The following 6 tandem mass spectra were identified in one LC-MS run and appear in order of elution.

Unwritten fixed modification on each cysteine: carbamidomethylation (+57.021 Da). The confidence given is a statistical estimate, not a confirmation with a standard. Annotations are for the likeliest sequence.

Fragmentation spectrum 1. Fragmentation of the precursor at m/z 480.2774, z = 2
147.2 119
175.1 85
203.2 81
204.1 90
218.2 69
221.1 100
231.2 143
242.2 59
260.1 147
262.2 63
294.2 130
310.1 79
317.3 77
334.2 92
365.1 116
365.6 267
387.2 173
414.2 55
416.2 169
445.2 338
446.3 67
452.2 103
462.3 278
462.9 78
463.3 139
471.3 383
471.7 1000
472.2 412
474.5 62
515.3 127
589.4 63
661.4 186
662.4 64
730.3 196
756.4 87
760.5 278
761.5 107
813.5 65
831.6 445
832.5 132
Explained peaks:
| m/z | ion |
|---|---|
| 147.2 | y1 +K |
| 204.1 | y2 +G |
| 317.3 | y3 +I |
| 445.2 | y5 +GA |
| 661.4 | y7 +TD |
| 760.5 | y8 +V |
| 831.6 | y9 +A |
| 416.2 | y9^2 |
| 515.3 | b5 |
| 756.4 | b8 +GAI |
| 471.7 | precursor-H2O^2 |
| 472.2 | precursor-NH3^2 |
| 446.3 | y5 M+1 |
| 662.4 | y7 M+1 |
| 761.5 | y8 M+1 |
| 832.5 | y9 M+1 |
Best hit: KAVTDGAIGK (0.99)
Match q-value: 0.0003

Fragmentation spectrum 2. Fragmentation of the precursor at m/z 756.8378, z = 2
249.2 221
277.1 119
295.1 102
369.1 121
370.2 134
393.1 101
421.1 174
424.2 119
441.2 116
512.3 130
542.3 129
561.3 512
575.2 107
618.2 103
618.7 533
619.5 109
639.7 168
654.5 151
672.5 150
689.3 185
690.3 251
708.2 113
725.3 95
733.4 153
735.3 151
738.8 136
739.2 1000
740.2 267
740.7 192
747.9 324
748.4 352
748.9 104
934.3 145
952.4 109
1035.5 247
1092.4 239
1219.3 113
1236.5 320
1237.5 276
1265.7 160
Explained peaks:
| m/z | ion |
|---|---|
| 561.3 | y5 |
| 689.3 | y6 +Q |
| 1035.5 | y9 +CDA |
| 1092.4 | y10 +G |
| 1236.5 | y12 +GS |
| 618.7 | y12^2 |
| 277.1 | b2 +YL |
| 421.1 | b4 +GS |
| 952.4 | b9 |
| 735.3 | b7-H2O |
| 934.3 | b9-H2O |
| 249.2 | a2 |
| 725.3 | a7 |
| 747.9 | precursor-H2O^2 |
| 1237.5 | y12 M+1 |
Best hit: YLGSGCDAQGQQTK (0.90)
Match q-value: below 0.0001

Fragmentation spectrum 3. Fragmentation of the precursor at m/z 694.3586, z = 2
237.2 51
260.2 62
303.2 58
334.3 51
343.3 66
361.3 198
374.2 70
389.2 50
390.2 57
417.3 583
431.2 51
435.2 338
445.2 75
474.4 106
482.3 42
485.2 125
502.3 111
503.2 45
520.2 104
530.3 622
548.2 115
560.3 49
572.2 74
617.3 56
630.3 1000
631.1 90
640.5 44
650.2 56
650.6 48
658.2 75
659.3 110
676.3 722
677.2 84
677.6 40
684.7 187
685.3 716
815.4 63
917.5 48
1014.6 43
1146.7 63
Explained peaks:
| m/z | ion |
|---|---|
| 374.2 | y3 +QAR |
| 445.2 | y4 +A |
| 659.3 | y6 +TL |
| 917.5 | y8 +EE |
| 343.3 | b3 +LQT |
| 1014.6 | b9 |
| 572.2 | a5 |
| 685.3 | precursor-H2O^2 |
Best hit: LQTQEETLAQAR (0.90)
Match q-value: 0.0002

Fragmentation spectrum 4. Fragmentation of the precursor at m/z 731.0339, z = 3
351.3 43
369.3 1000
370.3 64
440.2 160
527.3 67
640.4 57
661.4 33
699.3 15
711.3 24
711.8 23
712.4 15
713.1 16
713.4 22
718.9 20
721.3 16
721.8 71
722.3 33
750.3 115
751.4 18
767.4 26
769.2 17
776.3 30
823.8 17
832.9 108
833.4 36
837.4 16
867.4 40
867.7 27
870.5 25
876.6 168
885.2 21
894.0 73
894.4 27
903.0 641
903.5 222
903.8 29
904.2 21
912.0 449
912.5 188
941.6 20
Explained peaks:
| m/z | ion |
|---|---|
| 369.3 | y3 +PPR |
| 440.2 | y4 +A |
| 527.3 | y5 +S |
| 640.4 | y6 +L |
| 870.5 | y8 +TE |
| 941.6 | y9 +A |
| 750.3 | b7 |
| 661.4 | b13^2 |
| 711.8 | b14^2 +T |
| 776.3 | b15^2 +E |
| 832.9 | b16^2 +L |
| 876.6 | b17^2 +S |
| 912.0 | b18^2 +A |
| 351.3 | y3-H2O |
| 767.4 | b15-H2O^2 |
| 903.0 | b18-H2O^2 |
| 370.3 | y3 M+1 |
| 751.4 | b7 M+1 |
Best hit: HALVDDVPSSTQATELSAPPR (0.90)
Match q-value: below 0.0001

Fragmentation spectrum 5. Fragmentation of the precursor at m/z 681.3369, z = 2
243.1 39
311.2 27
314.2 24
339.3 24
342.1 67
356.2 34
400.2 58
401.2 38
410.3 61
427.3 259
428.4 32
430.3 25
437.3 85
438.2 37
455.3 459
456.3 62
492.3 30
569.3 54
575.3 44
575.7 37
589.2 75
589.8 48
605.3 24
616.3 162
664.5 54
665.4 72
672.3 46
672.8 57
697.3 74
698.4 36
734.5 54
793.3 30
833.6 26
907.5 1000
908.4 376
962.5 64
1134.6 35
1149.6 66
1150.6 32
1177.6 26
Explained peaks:
| m/z | ion |
|---|---|
| 569.3 | y4 |
| 697.3 | y6 +GA |
| 907.5 | y8 +PI |
| 1177.6 | y12 |
| 356.2 | b5 |
| 455.3 | b6 +V |
| 665.4 | b8 +PI |
| 793.3 | y7-NH3 |
| 437.3 | b6-H2O |
| 427.3 | a6 |
| 672.3 | precursor-H2O^2 |
| 456.3 | b6 M+1 |
| 698.4 | y6 M+1 |
| 908.4 | y8 M+1 |
Best hit: ALGGGVPIGAMMCK (0.90)
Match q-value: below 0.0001

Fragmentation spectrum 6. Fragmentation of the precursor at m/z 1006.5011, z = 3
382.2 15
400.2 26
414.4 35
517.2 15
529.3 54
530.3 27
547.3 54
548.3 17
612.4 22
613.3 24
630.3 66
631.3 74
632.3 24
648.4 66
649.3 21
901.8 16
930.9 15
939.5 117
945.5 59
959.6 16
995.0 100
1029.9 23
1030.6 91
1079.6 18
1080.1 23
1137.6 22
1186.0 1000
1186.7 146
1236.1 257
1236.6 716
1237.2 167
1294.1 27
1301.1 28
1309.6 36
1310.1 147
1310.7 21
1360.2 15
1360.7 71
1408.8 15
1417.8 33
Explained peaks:
| m/z | ion |
|---|---|
| 414.4 | y4 |
| 995.0 | y18^2 |
| 1029.9 | y19^2 +A |
| 1186.0 | y22^2 +PDV |
| 1236.6 | y23^2 +T |
| 1310.1 | y24^2 +F |
| 945.5 | y26^3 +NT |
| 400.2 | b4 |
| 547.3 | b5 +F |
| 648.4 | b6 +T |
| 959.6 | b9 +PDV |
| 1030.6 | b10 +A |
| 529.3 | b5-H2O |
| 630.3 | b6-H2O |
| 631.3 | b6-NH3 |
| 939.5 | y26-H2O^3 or y26-NH3^3 |
| 548.3 | b5 M+1 |
| 632.3 | b6-NH3 M+1 |
| 649.3 | b6 M+1 |
Best hit: AINTFTPDVAQNSDVFLQGEHYGVPGIK (0.90)
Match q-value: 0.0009

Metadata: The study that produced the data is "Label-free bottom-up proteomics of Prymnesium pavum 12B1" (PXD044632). Species sampled: Prymnesium parvum. Conditions of this sample: strain: 12B1; material: lyophilized cell pellet; extract: tryptic peptides (urea/SDS lysate). The peptides result from digestion with trypsin. MS instrument: Orbitrap Fusion | fragmentation: CID. Expect fragment mass errors of up to 0.5 m/z.